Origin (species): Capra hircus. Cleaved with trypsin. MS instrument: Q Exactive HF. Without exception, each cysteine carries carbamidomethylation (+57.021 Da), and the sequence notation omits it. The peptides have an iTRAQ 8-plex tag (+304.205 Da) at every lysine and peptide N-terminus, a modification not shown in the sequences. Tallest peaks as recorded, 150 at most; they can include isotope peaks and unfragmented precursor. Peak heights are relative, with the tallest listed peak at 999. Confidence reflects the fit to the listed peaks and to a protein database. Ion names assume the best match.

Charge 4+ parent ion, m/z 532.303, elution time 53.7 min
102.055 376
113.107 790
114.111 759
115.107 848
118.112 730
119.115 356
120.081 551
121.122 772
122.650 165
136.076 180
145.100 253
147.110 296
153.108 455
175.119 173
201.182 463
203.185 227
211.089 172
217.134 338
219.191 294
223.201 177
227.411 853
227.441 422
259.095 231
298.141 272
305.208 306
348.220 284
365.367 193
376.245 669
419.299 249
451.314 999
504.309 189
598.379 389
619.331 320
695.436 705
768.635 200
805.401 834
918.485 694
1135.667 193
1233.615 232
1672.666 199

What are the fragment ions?
y1 +K = 451.314; y2 +F = 598.379; y3 +P = 695.436; y3^2 = 348.220; b1 +A = 376.245; b2 +Q = 504.309; b3 +D = 619.331; b5 +EG = 805.401; b6 +L = 918.485; b9 +LSD = 1233.615; imm E = 102.055; tag ion = 305.208; tag reporter = 113.107; tag reporter = 114.111; tag reporter = 115.107; tag reporter = 118.112; tag reporter = 119.115; tag reporter = 121.122

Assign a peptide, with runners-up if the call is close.
AQDEGLLSDVVPFK 99%

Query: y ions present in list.
y1, y2 and y3.